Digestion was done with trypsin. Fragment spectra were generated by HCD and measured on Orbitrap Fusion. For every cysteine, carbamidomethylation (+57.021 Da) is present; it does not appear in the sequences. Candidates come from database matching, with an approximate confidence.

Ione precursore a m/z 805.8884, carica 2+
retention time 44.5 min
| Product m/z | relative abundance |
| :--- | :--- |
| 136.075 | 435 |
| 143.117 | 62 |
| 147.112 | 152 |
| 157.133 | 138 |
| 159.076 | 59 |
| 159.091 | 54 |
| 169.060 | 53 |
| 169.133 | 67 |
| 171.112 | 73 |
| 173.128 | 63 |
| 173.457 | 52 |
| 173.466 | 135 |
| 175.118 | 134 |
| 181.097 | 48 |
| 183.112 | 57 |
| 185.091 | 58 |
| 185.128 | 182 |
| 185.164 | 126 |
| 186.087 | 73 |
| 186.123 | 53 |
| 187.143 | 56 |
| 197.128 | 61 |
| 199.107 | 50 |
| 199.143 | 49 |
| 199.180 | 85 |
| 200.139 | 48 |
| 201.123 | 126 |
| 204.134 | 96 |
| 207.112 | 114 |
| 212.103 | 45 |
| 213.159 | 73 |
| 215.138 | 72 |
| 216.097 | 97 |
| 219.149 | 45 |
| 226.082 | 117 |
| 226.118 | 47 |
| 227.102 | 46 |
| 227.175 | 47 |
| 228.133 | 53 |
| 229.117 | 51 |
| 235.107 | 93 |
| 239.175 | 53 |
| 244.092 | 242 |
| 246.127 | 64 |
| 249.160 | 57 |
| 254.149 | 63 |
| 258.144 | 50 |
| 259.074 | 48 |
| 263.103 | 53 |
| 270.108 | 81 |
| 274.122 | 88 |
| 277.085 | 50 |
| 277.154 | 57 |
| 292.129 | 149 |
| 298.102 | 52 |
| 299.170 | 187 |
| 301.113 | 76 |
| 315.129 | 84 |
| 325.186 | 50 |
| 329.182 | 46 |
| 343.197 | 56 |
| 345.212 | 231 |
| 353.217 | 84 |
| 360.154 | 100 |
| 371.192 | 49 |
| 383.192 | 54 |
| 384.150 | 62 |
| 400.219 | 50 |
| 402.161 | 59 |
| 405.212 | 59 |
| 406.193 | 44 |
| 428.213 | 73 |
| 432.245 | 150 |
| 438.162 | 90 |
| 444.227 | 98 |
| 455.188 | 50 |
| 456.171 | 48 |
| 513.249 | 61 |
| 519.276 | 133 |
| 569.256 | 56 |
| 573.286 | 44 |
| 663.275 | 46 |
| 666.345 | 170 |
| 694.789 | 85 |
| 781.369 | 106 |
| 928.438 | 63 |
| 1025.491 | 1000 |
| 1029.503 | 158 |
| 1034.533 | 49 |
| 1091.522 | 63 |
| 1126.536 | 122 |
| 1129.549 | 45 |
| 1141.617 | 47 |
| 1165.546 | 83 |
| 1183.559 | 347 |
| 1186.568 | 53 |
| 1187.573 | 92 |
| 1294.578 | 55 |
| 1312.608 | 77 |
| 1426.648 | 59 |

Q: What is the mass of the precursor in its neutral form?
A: Taking the proton mass 1.00728 off the m/z and then multiplying by 2 gives 1609.762 Da.

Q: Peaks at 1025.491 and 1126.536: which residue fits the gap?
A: The residue matching the gap of 101.045 is threonine (T), residue mass 101.048.

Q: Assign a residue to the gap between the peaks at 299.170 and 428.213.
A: The gap amounts to 129.043; the matching residue is glutamate (E) at residue mass 129.043.

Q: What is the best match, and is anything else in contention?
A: IANEGTPFDFSSPTK
Estimated confidence: 0.99

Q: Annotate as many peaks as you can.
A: y9 at 1025.491, y11 at 1183.559, y3 at 345.212, b3 at 299.170, b2 at 185.128, y6 at 666.345, y1 at 147.112, y4 at 432.245, a2 at 157.133, y5 at 519.276, y10 at 1126.536, y7 at 781.369, internal PFD at 360.154, internal ANE at 315.129, y11-H2O at 1165.546, y12 at 1312.608, internal NEG at 301.113, b4 at 428.213, y8 at 928.438, y9 2+ at 513.249, internal NEGT at 402.161, y13 at 1426.648, b6-NH3 at 569.256, a4 at 400.219

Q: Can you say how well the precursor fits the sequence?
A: Calculated m/z: 805.8885; error: -0.1 ppm.

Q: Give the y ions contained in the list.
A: y1, y3, y4, y5, y6, y7, y8, y9, y10, y11, y12 and y13.

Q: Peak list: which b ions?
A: b2, b3 and b4.

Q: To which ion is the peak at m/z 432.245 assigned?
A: The identity of the m/z 432.245 peak is y4: the last 4 residues (SPTK), charge 1+.